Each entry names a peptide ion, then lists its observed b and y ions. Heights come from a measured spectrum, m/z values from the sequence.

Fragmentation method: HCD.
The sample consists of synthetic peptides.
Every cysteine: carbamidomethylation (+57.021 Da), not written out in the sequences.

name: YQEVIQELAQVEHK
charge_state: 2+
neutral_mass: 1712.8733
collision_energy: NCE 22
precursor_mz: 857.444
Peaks
1081.564 (999) <y9>
1194.648 (909) <y10>
520.240 (899) <b4>
421.172 (829) <b3>
292.129 (799) <b2>
711.378 (659) <y6>
711.883 (629) <y12++>
953.505 (539) <y8>
413.214 (490) <y3>
824.462 (480) <y7>
633.324 (470) <b5>
284.172 (410) <y2>
1422.759 (410) <y12>
512.283 (400) <y4>
640.341 (370) <y5>
1293.716 (340) <y11>
890.425 (290) <b7>
1003.509 (280) <b8>
761.383 (250) <b6>
784.391 (220) <b13++>
1074.547 (200) <b9>
1301.674 (190) <b11>
1202.605 (180) <b10>
775.912 (160) <y13++>
1430.716 (140) <b12>
147.113 (120) <y1>
647.362 (110) <y11++>
1567.775 (90) <b13>
597.828 (20) <y10++>
$$$$

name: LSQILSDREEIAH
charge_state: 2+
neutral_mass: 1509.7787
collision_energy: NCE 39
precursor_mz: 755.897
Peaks
156.077 (999) <y1>
227.114 (250) <y2>
1069.527 (200) <y9>
1171.595 (180) <b10>
329.182 (170) <b3>
956.443 (130) <y8>
1182.611 (90) <y10>
754.384 (80) <y6>
442.266 (50) <b4>
1284.679 (50) <b11>
201.123 (40) <b2>
1355.717 (40) <b12>
340.198 (30) <y3>
869.411 (30) <y7>
1042.553 (30) <b9>
913.510 (20) <b8>
1310.670 (20) <y11>
1397.702 (20) <y12>
598.283 (10) <y5>
$$$$

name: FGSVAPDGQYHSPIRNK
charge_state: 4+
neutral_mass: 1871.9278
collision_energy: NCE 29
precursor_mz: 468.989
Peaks
706.357 (999) <y12++>
471.241 (799) <y12+++>
657.831 (480) <y11++>
600.318 (440) <y10++>
741.876 (330) <y13++>
627.394 (260) <y5>
205.097 (200) <b2>
714.426 (190) <y6>
147.113 (170) <y1>
494.920 (150) <y13+++>
292.129 (130) <b3>
391.198 (90) <b4>
851.485 (90) <y7>
426.246 (70) <y7++>
400.548 (60) <y10+++>
462.235 (60) <b5>
507.778 (60) <y8++>
357.716 (40) <y6++>
131.081 (30) <y2++>
261.156 (30) <y2>
314.200 (30) <y5++>
417.257 (20) <y3>
791.410 (20) <y14++>
$$$$

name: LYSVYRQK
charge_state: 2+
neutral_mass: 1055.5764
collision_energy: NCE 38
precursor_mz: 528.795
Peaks
780.436 (999) <y6>
943.500 (280) <y7>
594.336 (260) <y4>
693.404 (160) <y5>
277.155 (120) <b2>
147.113 (50) <y1>
390.722 (50) <y6++>
431.272 (50) <y3>
364.187 (40) <b3>
472.253 (40) <y7++>
275.171 (20) <y2>
$$$$